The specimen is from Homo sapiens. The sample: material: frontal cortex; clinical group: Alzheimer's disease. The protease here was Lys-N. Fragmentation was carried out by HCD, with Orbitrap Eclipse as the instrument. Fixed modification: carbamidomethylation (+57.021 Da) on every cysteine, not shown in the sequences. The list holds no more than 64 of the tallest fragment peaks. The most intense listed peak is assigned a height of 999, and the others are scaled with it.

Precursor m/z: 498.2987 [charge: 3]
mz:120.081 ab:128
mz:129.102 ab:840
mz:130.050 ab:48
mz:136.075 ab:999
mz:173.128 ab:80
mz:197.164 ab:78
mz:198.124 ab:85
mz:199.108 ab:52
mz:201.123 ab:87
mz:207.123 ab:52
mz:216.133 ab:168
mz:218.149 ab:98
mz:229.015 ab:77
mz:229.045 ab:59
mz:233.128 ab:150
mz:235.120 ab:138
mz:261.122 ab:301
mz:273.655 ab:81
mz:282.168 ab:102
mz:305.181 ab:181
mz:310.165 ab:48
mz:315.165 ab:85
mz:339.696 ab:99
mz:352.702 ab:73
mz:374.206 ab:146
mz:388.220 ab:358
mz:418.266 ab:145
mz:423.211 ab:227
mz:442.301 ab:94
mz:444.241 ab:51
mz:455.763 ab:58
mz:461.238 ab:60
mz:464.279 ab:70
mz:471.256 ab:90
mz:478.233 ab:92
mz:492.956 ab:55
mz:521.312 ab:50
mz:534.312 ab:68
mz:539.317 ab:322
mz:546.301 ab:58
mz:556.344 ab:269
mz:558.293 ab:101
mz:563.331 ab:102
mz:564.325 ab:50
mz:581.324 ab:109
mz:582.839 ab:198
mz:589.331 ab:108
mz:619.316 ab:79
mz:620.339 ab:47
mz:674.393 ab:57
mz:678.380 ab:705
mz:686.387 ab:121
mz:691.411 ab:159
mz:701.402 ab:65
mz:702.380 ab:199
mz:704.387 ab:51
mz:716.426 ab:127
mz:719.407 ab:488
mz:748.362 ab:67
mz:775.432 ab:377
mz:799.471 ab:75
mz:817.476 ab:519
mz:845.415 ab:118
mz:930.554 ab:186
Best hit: KSIPHITSDRLLI
Posterior probability: 99%
Formula: C67H117N19O19
Cleavages seen: 6 of 12
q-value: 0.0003
Source protein: Dihydropyrimidinase-related protein 1 (CRMP1, Q14194)
Protein positions: 7-19
Stretches of unproven order: K1-S2, S8-I13
Interpreted peaks:
  198.124 b2-H2O
  199.108 b2-NH3
  216.133 b2
  273.655 b5-NH3 2+
  282.168 b5 2+
  534.312 y9 2+
  546.301 b5-NH3
  563.331 b5
  582.839 y10 2+
  716.426 y6
  799.471 y7-H2O
  817.476 y7
  930.554 y8
Another precursor seems to contribute: KITVNYPPYISKA, charge 3, m/z 498.62; its peaks: y2 218.149, y3 305.181, y4 418.266, b4 442.301, b5 556.344, y5 581.324, y6 678.380, b6 719.407, y7 775.432